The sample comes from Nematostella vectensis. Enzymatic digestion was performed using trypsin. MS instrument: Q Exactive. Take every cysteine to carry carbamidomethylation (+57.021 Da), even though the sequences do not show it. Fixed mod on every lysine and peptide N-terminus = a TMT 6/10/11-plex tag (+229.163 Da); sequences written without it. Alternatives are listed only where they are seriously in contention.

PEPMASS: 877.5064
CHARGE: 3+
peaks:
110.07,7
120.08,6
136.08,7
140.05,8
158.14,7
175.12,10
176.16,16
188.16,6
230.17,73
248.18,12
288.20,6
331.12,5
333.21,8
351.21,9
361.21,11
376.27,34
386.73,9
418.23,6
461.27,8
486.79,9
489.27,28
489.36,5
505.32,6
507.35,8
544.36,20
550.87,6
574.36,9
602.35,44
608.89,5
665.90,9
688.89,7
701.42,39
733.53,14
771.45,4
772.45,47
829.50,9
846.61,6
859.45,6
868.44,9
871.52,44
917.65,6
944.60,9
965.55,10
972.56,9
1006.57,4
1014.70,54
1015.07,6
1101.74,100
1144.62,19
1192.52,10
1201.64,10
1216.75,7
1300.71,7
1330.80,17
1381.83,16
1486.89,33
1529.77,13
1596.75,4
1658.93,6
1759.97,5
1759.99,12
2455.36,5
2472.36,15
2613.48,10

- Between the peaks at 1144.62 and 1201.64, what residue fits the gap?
  The observed gap, 57.02, agrees with the residue mass of glycine (G), 57.02.

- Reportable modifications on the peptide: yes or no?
  No.

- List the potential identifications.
  MGAIVAVTGDGVNDSPALKK (confidence 99%)

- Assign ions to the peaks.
  1101.74 = y6; 230.17 = whole tag; 1014.70 = y5; 772.45 = b6; 602.35 = b4; 871.52 = b7; 701.42 = b5; 376.27 = y1; 1486.89 = y10; 489.27 = b3; 1144.62 = b10; 1330.80 = y8; 733.53 = y2; 1529.77 = b14; 1759.99 = y13; 361.21 = b1; 1201.64 = b11; 965.55 = y15++; 574.36 = a4; 972.56 = b8; 665.90 = y8++; 461.27 = a3; 333.21 = a1; 1216.75 = y7; 1300.71 = b12; 1015.07 = y16++; 1658.93 = y12; 917.65 = y4; 418.23 = b2; 846.61 = y3; 331.12 = int TGDG; 608.89 = y7++; 1006.57 = y16-NH3++

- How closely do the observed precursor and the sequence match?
  Calculated m/z: 877.5100; error: -4.1 ppm.

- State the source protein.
  Sodium/potassium-transporting ATPase subunit alpha (NEMVEDRAFT_v1g186331, A7S6M1), residues 752 to 771.

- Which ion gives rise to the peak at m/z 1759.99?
  That's y13 at m/z 1759.99, in other words the last 13 residues (TGDGVNDSPALKK), charge 1+.

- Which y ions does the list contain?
  y1, y2, y3, y4, y5, y6, y7, y8, y10, y12, y13, y15 and y16.